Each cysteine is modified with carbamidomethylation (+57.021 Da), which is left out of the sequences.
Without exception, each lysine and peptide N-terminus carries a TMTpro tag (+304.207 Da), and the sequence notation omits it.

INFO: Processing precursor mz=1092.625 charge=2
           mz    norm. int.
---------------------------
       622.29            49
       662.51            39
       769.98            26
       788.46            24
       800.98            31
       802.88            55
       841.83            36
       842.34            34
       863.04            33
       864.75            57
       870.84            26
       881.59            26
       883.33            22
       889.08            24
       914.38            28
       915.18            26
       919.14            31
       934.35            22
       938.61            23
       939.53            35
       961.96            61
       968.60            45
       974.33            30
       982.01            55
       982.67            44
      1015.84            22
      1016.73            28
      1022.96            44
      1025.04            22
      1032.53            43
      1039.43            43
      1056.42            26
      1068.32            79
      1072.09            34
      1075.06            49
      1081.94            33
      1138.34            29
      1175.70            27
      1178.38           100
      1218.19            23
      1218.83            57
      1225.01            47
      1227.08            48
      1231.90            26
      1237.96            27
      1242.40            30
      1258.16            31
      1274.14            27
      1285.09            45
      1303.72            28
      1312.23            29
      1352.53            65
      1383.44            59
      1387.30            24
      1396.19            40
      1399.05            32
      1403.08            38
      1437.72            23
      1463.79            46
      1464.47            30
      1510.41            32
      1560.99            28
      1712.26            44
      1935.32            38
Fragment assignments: 881.59 = y5, 968.60 = y6 +S, 1081.94 = y7 +L, 662.51 = b3 +LED, 1032.53 = b6 +IEQ, 1303.72 = b9 +ALS
Candidates:
1) LEDIEQALSPSVFK, probability 0.90
Mods: only the fixed ones; Chemical formula: C87[13C]14H164N18[15N]4O30; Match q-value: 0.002; Residues the ladder does not order: L1-D3, I4-Q6, P10-K14

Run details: Sample origin: Macaca mulatta. Conditions of this sample: run type: fraction series; material: seminal fluid; mixed conditions: pre-THC, moderate THC, heavy THC and post-discontinuation samples plus pooled reference. The peptides result from digestion with trypsin. MS/MS acquired on Orbitrap Fusion. Low-resolution MS/MS; allow 0.5 m/z on fragment masses.